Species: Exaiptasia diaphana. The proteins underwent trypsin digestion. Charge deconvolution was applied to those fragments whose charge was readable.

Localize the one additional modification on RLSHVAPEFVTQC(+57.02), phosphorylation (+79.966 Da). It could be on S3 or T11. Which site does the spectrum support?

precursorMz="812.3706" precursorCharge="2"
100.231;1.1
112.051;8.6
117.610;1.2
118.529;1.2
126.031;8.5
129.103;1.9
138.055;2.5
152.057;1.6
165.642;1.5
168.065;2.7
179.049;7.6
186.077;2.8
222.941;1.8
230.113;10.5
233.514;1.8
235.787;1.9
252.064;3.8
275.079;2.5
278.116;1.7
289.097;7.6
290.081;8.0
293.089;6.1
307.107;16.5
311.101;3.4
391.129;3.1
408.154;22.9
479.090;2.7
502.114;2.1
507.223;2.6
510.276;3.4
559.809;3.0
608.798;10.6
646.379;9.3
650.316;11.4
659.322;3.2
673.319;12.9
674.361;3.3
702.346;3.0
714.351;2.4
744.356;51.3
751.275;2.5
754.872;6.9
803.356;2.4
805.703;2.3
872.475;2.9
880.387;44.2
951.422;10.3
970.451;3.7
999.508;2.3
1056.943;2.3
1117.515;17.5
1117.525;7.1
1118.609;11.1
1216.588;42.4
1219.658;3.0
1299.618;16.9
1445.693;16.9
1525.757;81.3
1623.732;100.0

The modification lies on S3, hence RLS(+79.97)HVAPEFVTQC(+57.02). Judged by b6 at 744.356, y7 at 880.387 and b10 at 1216.588, the fit is to S3 and not to T11.

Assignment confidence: firm
Ions assigned:
ion	m/z
precursor	1623.732
b6	744.356
y7	880.387
b10	1216.588
y3	408.154
b9	1117.515
b11-H2O	1299.618
b12	1445.693
y2	307.107
b5	673.319
b11-H2O^2	650.316
b10-H3PO4	1118.609
b10^2	608.798
int(TQ)	230.113
y8	951.422
b6-H3PO4	646.379
y2-NH3	290.081
y1	179.049
y2-H2O	289.097
b8	970.451
b9-H3PO4^2	510.276
b12-H3PO4^2	674.361
b11^2	659.322
y3-NH3	391.129
int(PEFVTQ)	702.346
b10-H3PO4^2	559.809
b11-H3PO4	1219.658
b8-H3PO4	872.475
y4	507.223
b12-H2O^2	714.351